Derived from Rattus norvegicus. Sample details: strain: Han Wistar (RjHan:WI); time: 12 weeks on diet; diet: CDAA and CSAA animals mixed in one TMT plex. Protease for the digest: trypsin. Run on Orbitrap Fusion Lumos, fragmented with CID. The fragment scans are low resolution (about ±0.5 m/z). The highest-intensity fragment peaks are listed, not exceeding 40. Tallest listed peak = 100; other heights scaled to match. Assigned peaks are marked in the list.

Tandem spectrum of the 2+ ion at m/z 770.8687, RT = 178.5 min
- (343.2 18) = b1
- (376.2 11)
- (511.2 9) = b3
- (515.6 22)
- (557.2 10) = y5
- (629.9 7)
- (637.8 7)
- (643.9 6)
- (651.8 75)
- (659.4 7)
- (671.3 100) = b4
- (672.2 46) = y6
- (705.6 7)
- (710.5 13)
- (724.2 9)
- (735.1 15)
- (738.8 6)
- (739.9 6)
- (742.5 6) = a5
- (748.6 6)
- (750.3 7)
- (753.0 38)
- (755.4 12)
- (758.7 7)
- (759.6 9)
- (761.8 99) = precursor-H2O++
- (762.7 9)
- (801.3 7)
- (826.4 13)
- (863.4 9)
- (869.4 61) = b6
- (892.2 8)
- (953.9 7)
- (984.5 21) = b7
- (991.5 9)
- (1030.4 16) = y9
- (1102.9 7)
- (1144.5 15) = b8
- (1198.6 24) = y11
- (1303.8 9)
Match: [TMT6plex]-LPAC[Carbamidomethyl]VVDC[Carbamidomethyl]GTGY - high, 99%
Elemental formula: C63[13C]4H106N15[15N]O21S2; Mass error: -2.3 ppm; Bonds covered: 6 of 11; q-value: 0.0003; From protein: Actin-related protein 3 (Actr3, Q4V7C7); Termini: one end was not made by the enzyme; Residues the ladder does not order: P2-A3, G9-Y12